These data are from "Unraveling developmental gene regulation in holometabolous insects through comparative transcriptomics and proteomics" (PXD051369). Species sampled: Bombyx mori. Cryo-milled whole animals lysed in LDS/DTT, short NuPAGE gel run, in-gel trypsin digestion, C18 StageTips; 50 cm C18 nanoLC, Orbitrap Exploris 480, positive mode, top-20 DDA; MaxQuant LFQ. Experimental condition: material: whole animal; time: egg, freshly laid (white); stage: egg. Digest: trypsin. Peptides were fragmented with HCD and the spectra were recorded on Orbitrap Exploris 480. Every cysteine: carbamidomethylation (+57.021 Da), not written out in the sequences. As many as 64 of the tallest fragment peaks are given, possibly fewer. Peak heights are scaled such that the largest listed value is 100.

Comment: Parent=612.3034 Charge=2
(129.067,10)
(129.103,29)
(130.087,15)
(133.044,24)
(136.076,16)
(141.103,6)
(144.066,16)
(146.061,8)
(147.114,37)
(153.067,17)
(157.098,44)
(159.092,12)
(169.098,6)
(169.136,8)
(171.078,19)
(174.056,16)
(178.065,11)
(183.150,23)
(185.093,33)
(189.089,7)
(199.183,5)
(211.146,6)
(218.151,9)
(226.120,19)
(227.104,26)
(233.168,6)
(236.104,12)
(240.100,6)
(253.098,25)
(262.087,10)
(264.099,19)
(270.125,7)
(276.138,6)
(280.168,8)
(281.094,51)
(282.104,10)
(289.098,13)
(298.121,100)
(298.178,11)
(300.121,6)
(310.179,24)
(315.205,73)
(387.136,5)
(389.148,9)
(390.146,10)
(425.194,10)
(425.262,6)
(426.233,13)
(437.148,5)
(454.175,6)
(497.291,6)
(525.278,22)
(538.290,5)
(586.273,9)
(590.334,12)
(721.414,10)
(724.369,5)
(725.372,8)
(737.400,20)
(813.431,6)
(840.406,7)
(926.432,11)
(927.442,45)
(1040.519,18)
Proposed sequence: SPISDWLDYK (confidence 99%)
Mods: none | Precursor mass error: +4.3 ppm | Share of listed intensity explained: 25% | Cleavages seen: 6 of 9 | Measured neutral mass: 1222.592 Da
Annotated peaks: 147.11 y1 +K, 310.18 y2 +Y, 538.29 y4 +LD, 724.37 y5 +W, 926.43 y7 +SD, 185.09 b2 +SP, 298.18 b3 +I, 129.10 y1-H2O, 130.09 y1-NH3, 280.17 b3-H2O, 157.10 a2, 389.15 int. SDW, 136.08 imm Y, 159.09 imm W